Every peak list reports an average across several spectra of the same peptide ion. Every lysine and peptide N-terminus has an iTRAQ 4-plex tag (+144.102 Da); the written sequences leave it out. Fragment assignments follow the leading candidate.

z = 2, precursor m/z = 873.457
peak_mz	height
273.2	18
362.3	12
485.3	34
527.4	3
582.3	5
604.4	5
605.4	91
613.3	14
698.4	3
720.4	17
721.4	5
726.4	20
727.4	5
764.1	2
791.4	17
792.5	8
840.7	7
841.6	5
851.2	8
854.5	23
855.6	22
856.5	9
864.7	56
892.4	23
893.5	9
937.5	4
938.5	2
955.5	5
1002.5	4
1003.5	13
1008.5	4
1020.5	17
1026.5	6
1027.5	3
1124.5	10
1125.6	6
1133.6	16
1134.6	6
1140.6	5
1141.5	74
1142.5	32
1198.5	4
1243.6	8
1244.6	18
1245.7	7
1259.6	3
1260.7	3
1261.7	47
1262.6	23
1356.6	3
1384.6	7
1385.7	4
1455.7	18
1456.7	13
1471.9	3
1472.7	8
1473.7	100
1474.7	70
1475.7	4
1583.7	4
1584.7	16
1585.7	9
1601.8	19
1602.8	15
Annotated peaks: y2 at 362.3, y4 at 605.4, y5 at 720.4, y6 at 791.4, y7 at 892.4, y8 at 1020.5, y9 at 1133.6, y10 at 1261.7, y12 at 1473.7, b1 at 273.2, b3 at 485.3, b4 at 613.3, b5 at 726.4, b6 at 854.5, b7 at 955.5, b8 at 1026.5, b9 at 1141.5, b10 at 1198.5, b11 at 1384.6, b12 at 1455.7, y8-H2O at 1002.5, y8-NH3 at 1003.5, y10-H2O at 1243.6, y10-NH3 at 1244.6, b7-H2O at 937.5, b8-H2O at 1008.5, b9-NH3 at 1124.5, a5 at 698.4, a11 at 1356.6, p-H2O++ at 864.7, y5 isotope at 721.4, b5 isotope at 727.4, y6 isotope at 792.5, y7 isotope at 893.5, b8 isotope at 1027.5, b9-NH3 isotope at 1125.6, y9 isotope at 1134.6, b9 isotope at 1142.5, y10-NH3 isotope at 1245.7, y10 isotope at 1262.6, b11 isotope at 1385.7, y12 isotope at 1474.7
Interpretation: QPDQLQTADGWAK
ID confidence: confident, 99%
Elemental formula: C71[13C]6H120N20[15N]2O24; Source protein: Photosystem I reaction center subunit XI, chloroplastic (PSAL, Q9SUI4); Position in protein: 177-189; Residues the ladder does not order: P2-D3

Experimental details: Derived from Arabidopsis thaliana. The fragments were produced by CID. Fragment m/z values are accurate only to about 0.5.